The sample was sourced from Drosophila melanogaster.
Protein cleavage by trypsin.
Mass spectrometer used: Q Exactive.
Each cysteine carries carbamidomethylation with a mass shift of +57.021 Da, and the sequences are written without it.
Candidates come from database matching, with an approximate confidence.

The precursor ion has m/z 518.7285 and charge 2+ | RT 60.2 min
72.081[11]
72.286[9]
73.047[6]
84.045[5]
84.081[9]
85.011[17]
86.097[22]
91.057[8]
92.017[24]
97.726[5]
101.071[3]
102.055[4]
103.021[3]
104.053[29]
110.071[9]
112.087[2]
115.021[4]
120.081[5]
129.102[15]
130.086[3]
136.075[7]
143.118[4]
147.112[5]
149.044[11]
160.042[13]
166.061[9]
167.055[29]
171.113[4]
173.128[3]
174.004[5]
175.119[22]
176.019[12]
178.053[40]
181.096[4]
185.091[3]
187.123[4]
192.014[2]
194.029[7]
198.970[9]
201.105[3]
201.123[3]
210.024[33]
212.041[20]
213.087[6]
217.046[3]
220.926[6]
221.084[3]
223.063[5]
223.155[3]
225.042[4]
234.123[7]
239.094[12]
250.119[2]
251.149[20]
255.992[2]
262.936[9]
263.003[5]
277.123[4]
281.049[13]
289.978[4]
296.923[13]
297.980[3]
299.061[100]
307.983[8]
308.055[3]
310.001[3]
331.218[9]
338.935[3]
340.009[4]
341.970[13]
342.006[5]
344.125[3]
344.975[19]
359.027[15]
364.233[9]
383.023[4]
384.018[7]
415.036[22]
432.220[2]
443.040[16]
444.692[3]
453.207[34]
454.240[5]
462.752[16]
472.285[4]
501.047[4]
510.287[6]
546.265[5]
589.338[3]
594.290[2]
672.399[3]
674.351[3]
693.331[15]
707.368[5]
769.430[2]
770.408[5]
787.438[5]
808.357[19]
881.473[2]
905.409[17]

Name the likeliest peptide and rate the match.
* MPDFNQER | high

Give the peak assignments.
* 175.119 = y1
* 432.220 = y3
* 546.265 = y4
* 693.331 = y5
* 808.357 = y6
* 905.409 = y7
* 453.207 = y7^2+
* 344.125 = b3
* 444.692 = y7-NH3^2+
* 201.105 = a2
* 84.045 = E-H2O immonium
* 101.071 = Q immonium
* 102.055 = E immonium
* 104.053 = M immonium
* 112.087 = R-NH3 immonium
* 120.081 = F immonium

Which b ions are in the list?
b3.

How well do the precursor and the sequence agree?
With a calculated m/z of 518.7295, the error comes to -1.9 ppm.